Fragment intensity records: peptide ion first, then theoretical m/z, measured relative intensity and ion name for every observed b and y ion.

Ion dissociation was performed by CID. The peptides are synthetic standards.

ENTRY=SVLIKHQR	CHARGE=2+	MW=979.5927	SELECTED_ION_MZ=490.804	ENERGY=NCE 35
 Peak m/z Rel. Int. Annotation
  175.119     12.27        y1
  187.108      9.53        b2
  271.189      1.73     b5 2+
  284.669    100.00     y4 2+
  300.192     22.80        b3
  303.178     10.19        y2
  341.211      8.90     y5 2+
  397.753     45.75     y6 2+
  413.276     28.15        b4
  440.236     50.98        y3
  447.288     19.07     y7 2+
  541.371      2.35        b5
  568.331     39.89        y4
  678.430      1.12        b6
  681.415     18.81        y5
  794.500     11.57        y6
  806.488      8.11        b7
  893.568      0.90        y7
END

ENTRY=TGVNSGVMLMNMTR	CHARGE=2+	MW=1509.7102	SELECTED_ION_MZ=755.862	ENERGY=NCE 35
 Peak m/z Rel. Int. Annotation
  258.145      1.79        b3
  276.167      5.83        y2
  372.188      6.40        b4
  407.207      7.98        y3
  448.711      0.64     y7 2+
  459.220      5.63        b5
  498.245      4.15     y8 2+
  516.241      4.02        b6
  521.250     43.68        y4
  570.272      4.71    y10 2+
  615.310     18.62        b7
  627.294     10.74    y11 2+
  652.291     49.78        y5
  676.828      9.02    y12 2+
  705.339      5.41    y13 2+
  765.375     42.29        y6
  859.434     11.91        b9
  896.415    100.00        y7
  990.475     11.61       b10
  995.484     19.67        y8
 1052.505     39.55        y9
 1104.518      4.82       b11
 1139.537     24.48       y10
 1235.558      7.35       b12
 1253.580     19.21       y11
 1336.606      3.73       b13
 1352.648      0.49       y12
END

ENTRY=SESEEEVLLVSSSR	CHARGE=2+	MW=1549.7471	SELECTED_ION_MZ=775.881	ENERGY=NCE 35
 Peak m/z Rel. Int. Annotation
  262.151      4.68        y2
  304.114      0.72        b3
  349.183     25.78        y3
  381.229      0.15     y7 2+
  433.157      1.09        b4
  436.215    100.00        y4
  495.285      0.09     y9 2+
  535.283     53.42        y5
  559.806      0.79    y10 2+
  562.199      2.73        b5
  624.328      0.72    y11 2+
  648.367     51.12        y6
  667.844      4.27    y12 2+
  691.242      6.76        b6
  732.365      2.98    y13 2+
  761.452     34.99        y7
  790.310      8.94        b7
  860.520     12.52        y8
  903.394     27.61        b8
  989.563     10.03        y9
 1016.478     36.50        b9
 1115.547     73.14       b10
 1118.605      5.31       y10
 1202.579     33.33       b11
 1247.648      2.33       y11
 1289.611      1.64       b12
 1334.680      6.79       y12
 1376.643      1.96       b13
 1463.722      0.10       y13
END

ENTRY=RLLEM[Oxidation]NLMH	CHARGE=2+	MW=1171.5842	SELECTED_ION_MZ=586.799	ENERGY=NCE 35
 Peak m/z Rel. Int. Annotation
  270.192      2.65        b2
  287.117      9.52        y2
  330.181      1.45     b5 2+
  331.143      0.45     y5 2+
  383.277      4.28        b3
  387.202      3.86     b6 2+
  395.665     10.59     y6 2+
  400.201      2.36        y3
  443.744      6.66     b7 2+
  452.207     12.48     y7 2+
  509.265      4.81     b8 2+
  512.319      8.19        b4
  514.244      4.03        y4
  659.354      4.11        b5
  661.280      2.48        y5
  773.397      9.23        b6
  790.322      3.78        y6
  886.482     20.84        b7
  903.406      2.65        y7
 1016.490     37.06        y8
 1017.522    100.00        b8
END

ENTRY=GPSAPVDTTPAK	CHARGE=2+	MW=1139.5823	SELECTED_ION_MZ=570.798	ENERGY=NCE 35
 Peak m/z Rel. Int. Annotation
  218.150      0.34        y2
  242.114      3.15        b3
  313.151     14.17        b4
  315.203      5.90        y3
  316.666      0.01     y6 2+
  366.200      0.07     y7 2+
  410.203      0.52        b5
  414.727     15.84     y8 2+
  416.250      3.28        y4
  450.245      2.38     y9 2+
  493.761      0.81    y10 2+
  509.272      1.19        b6
  517.298      5.06        y5
  542.288      2.78    y11 2+
  624.299      2.68        b7
  632.325      4.72        y6
  725.346      1.31        b8
  731.393      4.24        y7
  826.394      3.18        b9
  828.446    100.00        y8
  899.483      8.29        y9
  923.447      0.13       b10
  986.515      9.63       y10
  994.484      1.04       b11
END

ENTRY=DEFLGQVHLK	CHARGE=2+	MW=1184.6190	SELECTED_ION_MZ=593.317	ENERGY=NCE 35
 Peak m/z Rel. Int. Annotation
  245.077     21.57        b2
  260.197      5.86        y2
  341.206      0.32     y6 2+
  392.145     42.85        b3
  397.256     13.43        y3
  397.748     13.43     y7 2+
  463.722      0.32     b8 2+
  471.282     46.97     y8 2+
  496.324     12.81        y4
  505.229     10.41        b4
  520.264      0.15     b9 2+
  535.803      9.89     y9 2+
  562.251      2.90        b5
  624.383      6.84        y5
  681.404    100.00        y6
  690.309      3.96        b6
  789.378      6.57        b7
  794.488     42.72        y7
  926.437     11.32        b8
  941.557     18.38        y8
 1039.521     13.66        b9
 1070.599      0.07        y9
END

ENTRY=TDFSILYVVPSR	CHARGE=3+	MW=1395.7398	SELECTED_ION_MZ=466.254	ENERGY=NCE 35
 Peak m/z Rel. Int. Annotation
  175.119      0.79        y1
  180.106      1.76     y3 2+
  217.082      4.10        b2
  229.640     11.39     y4 2+
  262.151      0.34        y2
  279.174      8.16     y5 2+
  359.204    100.00        y3
  360.706     23.39     y6 2+
  364.150      0.77        b3
  417.248      1.55     y7 2+
  451.182      1.22        b4
  458.272     41.26        y4
  473.790      0.15     y8 2+
  517.306      1.30     y9 2+
  557.341     13.76        y5
  564.266      2.84        b5
  590.840     13.69    y10 2+
  648.353      0.16    y11 2+
  677.350     13.05        b6
  720.404      3.62        y6
  833.488      0.40        y7
  840.414     19.95        b7
  939.482     27.33        b8
  946.572      0.10        y8
 1038.551      1.14        b9
END

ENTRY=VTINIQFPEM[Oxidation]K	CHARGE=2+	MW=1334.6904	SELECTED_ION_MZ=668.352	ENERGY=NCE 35
 Peak m/z Rel. Int. Annotation
  201.123      1.35        b2
  294.148      7.54        y2
  314.207      0.51        b3
  334.160      0.07     y5 2+
  398.189      0.17     y6 2+
  423.191      3.22        y3
  428.250      7.53        b4
  454.731      0.59     y7 2+
  511.752      1.38     y8 2+
  520.244    100.00        y4
  541.334     18.12        b5
  568.294     32.86     y9 2+
  618.818      6.29    y10 2+
  667.312      0.07        y5
  795.371     48.71        y6
  816.461     26.15        b7
  908.455     16.04        y7
  913.514      1.15        b8
 1022.498     26.07        y8
 1042.557      2.06        b9
 1135.582     10.94        y9
 1189.592      5.40       b10
 1236.629      0.46       y10
END

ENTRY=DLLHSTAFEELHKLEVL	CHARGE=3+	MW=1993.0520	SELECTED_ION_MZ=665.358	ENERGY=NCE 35
 Peak m/z Rel. Int. Annotation
  229.118     12.98        b2
  231.170      9.73        y2
  240.134      0.67     b4 2+
  301.200      0.52     y5 2+
  334.174     13.07     b6 2+
  342.202      9.06        b3
  360.213      3.21        y3
  369.693     11.72     b7 2+
  369.729     11.72     y6 2+
  426.271      6.94     y7 2+
  443.227      5.81     b8 2+
  473.297      3.02        y4
  479.261     15.67        b4
  490.792     11.24     y8 2+
  507.748     17.94     b9 2+
  555.314     10.25     y9 2+
  566.293     16.50        b5
  572.269     20.29    b10 2+
  601.392     30.27        y5
  697.341     17.09    b12 2+
  714.890     11.63    y12 2+
  738.378     42.68        b7
  738.451     42.68        y6
  758.406     50.98    y13 2+
  761.388     38.67    b13 2+
  817.930     55.76    b14 2+
  826.936    100.00    y14 2+
  851.535      7.37        y7
  882.452     85.69    b15 2+
  883.478     45.46    y15 2+
  885.446     17.96        b8
  931.986     35.67    b16 2+
  980.578      5.99        y8
 1014.489     13.09        b9
 1109.620      2.45        y9
 1143.532     19.56       b10
 1256.616      7.35       b11
 1256.688      7.35       y10
 1327.726      0.15       y11
 1393.675      1.17       b12
 1428.773      0.80       y12
 1515.805      0.11       y13
END

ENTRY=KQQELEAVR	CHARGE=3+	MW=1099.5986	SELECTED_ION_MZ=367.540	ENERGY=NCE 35
 Peak m/z Rel. Int. Annotation
  129.084      2.18     b2 2+
  173.116      2.54     y3 2+
  175.119      9.03        y1
  193.113      0.28     b3 2+
  237.637      7.16     y4 2+
  257.161      1.88        b2
  257.635      8.34     b4 2+
  274.187     12.73        y2
  294.179     11.19     y5 2+
  314.177     57.28     b5 2+
  345.224     56.20        y3
  358.701      5.91     y6 2+
  378.698     50.39     b6 2+
  385.219      5.98        b3
  414.217     17.07     b7 2+
  422.730      2.89     y7 2+
  463.751      3.74     b8 2+
  474.267    100.00        y4
  486.759      0.99     y8 2+
  514.262     53.66        b4
  587.351      4.22        y5
  627.346     15.99        b5
  716.394      0.15        y6
  756.389      2.70        b6
  827.426      0.18        b7
END

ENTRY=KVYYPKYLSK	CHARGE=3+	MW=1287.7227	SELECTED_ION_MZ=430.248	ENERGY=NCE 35
 Peak m/z Rel. Int. Annotation
  147.113      6.20        y1
  228.171      1.71        b2
  234.145      6.77        y2
  255.650      5.33     y4 2+
  319.697      1.23     y5 2+
  326.179      0.32     b5 2+
  347.229      7.18        y3
  368.224      7.39     y6 2+
  390.226      1.77     b6 2+
  391.234      4.20        b3
  449.755      8.29     y7 2+
  471.758      1.85     b7 2+
  510.292     29.76        y4
  528.300      3.81     b8 2+
  531.287     37.89     y8 2+
  554.297     15.87        b4
  571.816      7.99     b9 2+
  580.821    100.00     y9 2+
  638.387      3.90        y5
  651.350      3.38        b5
  735.440     17.50        y6
  779.445      1.76        b6
  898.503      4.65        y7
  942.508      0.14        b7
 1061.567      0.35        y8
END

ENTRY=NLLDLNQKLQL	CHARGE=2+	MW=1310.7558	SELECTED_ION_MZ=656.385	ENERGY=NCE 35
 Peak m/z Rel. Int. Annotation
  228.134      6.49        b2
  260.160      9.72        y2
  315.203      0.10     y5 2+
  341.218     16.44        b3
  372.224      0.32     y6 2+
  373.245      3.12        y3
  428.766      0.59     y7 2+
  456.245     10.90        b4
  486.280      0.27     y8 2+
  501.340      9.17        y4
  526.809     27.98     b9 2+
  569.329     14.06        b5
  590.838    100.00    b10 2+
  683.372      4.72        b6
  743.441     16.25        y6
  811.431     10.47        b7
  856.525      8.39        y7
  939.526     21.50        b8
  971.552     23.78        y8
 1052.610     48.34        b9
 1084.636     12.56        y9
 1180.668      1.48       b10
 1197.720      0.03       y10
END